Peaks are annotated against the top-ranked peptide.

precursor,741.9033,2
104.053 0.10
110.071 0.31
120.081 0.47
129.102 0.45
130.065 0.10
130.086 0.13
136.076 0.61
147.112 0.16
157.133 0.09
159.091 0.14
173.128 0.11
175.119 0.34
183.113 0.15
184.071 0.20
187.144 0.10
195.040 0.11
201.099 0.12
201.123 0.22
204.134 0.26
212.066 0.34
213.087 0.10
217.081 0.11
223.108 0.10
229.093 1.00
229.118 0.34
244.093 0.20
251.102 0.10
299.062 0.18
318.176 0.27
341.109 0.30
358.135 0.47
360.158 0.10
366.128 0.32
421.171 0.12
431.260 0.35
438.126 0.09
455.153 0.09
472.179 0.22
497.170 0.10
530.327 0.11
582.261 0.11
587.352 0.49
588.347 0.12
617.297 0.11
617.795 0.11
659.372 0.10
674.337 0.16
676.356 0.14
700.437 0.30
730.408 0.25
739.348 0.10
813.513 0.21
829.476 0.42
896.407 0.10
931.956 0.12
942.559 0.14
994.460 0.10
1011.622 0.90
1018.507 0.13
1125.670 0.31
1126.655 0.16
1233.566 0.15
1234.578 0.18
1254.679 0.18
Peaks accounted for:
* 147.112 = y1 +K
* 204.134 = y2 +G
* 318.176 = y3 +N
* 431.260 = y4 +L
* 530.327 = y5 +V
* 587.352 = y6 +G
* 700.437 = y7 +L
* 813.513 = y8 +L
* 1011.622 = y10 +PT
* 1125.670 = y11 +N
* 229.093 = b2 +NN
* 358.135 = b3 +E
* 472.179 = b4 +N
* 129.102 = y1-H2O
* 130.086 = y1-NH3
* 676.356 = y13-NH3++
* 212.066 = b2-NH3
* 341.109 = b3-NH3
* 455.153 = b4-NH3
* 201.099 = a2
* 244.093 = internal NE
Peptide: NNENPTLLGVLNGK
Probability: 99%
Modifications: none
Molecular formula: C63H107N19O22
Calculated monoisotopic mass: 1481.7838 Da
Share of listed intensity explained: 48%
Bond coverage: 11 of 13
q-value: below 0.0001
Protein match: 1-acyl-sn-glycerol-3-phosphate acyltransferase delta (Agpat4, Q8K4X7)

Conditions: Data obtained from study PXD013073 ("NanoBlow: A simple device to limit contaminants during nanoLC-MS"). The biological source of the sample is Mus musculus. Conditions of this sample: material: brain tryptic digest; dose: 100 ng peptide injected. Cleaved with trypsin. The instrument in this experiment was Q Exactive; ions were fragmented by HCD.